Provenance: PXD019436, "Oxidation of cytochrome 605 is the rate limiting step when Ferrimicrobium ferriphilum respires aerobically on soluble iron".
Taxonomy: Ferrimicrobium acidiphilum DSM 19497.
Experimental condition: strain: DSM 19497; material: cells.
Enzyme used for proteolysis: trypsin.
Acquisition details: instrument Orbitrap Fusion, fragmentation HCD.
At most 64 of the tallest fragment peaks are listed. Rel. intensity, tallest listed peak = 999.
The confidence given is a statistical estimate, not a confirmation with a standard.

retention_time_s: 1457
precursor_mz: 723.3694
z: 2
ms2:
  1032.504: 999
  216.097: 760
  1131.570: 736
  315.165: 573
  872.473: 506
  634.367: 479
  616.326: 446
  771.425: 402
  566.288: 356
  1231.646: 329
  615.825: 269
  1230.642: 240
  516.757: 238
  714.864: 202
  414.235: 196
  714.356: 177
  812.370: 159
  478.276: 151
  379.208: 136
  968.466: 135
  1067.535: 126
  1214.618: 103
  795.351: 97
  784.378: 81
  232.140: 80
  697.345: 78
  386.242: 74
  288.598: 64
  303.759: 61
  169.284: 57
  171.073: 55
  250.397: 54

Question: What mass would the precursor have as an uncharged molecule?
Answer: 1444.724 Da; that is (m/z − 1.00728) times 2.

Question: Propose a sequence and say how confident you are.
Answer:
#1 SQVVC[+57.0215]THGVVFGR | 99%

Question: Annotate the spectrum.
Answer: 232.140: y2 +GR | 379.208: y3 +F | 478.276: y4 +V | 634.367: y6 +GV | 771.425: y7 +H | 872.473: y8 +T | 1032.504: y9 +C[+57.0215] | 516.757: y9²⁺ | 1131.570: y10 +V | 566.288: y10²⁺ | 1230.642: y11 +V | 615.825: y11²⁺ | 216.097: b2 +SQ | 315.165: b3 +V | 414.235: b4 +V | 812.370: b7 +C[+57.0215]TH | 968.466: b9 +GV | 1067.535: b10 +V | 795.351: b7-NH3 | 386.242: a4 | 784.378: a7 | 1231.646: y11+i

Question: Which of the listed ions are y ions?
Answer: y2, y3, y4, y6, y7, y8, y9, y10 and y11.

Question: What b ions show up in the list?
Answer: b2, b3, b4, b7, b9 and b10.